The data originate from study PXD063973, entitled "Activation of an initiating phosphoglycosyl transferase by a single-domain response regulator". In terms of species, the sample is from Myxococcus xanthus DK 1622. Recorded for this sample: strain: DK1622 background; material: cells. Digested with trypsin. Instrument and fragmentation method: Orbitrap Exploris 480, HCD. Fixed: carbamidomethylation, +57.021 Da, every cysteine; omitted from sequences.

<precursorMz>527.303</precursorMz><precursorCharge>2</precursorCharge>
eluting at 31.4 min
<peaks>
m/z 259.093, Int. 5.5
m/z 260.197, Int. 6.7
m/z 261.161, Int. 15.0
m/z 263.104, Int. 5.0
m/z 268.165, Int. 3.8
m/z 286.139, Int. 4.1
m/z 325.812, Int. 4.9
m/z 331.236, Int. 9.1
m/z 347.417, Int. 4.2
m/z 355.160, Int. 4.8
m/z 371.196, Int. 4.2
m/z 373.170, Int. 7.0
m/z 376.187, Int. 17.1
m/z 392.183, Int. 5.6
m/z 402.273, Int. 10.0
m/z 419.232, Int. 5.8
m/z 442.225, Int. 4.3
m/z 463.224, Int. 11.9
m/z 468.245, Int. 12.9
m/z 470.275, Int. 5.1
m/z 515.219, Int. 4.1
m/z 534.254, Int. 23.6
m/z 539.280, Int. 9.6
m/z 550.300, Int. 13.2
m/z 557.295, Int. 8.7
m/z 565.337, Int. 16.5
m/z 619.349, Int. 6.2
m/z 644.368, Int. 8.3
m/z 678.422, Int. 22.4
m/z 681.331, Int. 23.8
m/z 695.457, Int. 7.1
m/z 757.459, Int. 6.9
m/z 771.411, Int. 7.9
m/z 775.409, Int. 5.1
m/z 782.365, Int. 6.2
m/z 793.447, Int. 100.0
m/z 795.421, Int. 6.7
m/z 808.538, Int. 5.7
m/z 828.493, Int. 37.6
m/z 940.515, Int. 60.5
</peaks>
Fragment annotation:
* 260.197 = y2 +IK
* 331.236 = y3 +A
* 402.273 = y4 +A
* 565.337 = y5 +Y
* 678.422 = y6 +L
* 793.447 = y7 +D
* 940.515 = y8 +F
* 261.161 = b2 +IF
* 376.187 = b3 +D
* 263.104 = int. FD
* 392.183 = int. DLY
* 419.232 = int. LYAA
* 463.224 = int. DLYA
Putative peptide: IFDLYAAIK
Assignment confidence: 0.99
Chemical formula: C52H80N10O13; Protein match: Alkaline phosphatase (MXAN_1389, Q1DCH7); Neutral mass: 1052.591 Da; Specificity: one end was not made by the enzyme; Stretches of unproven order: I8-K9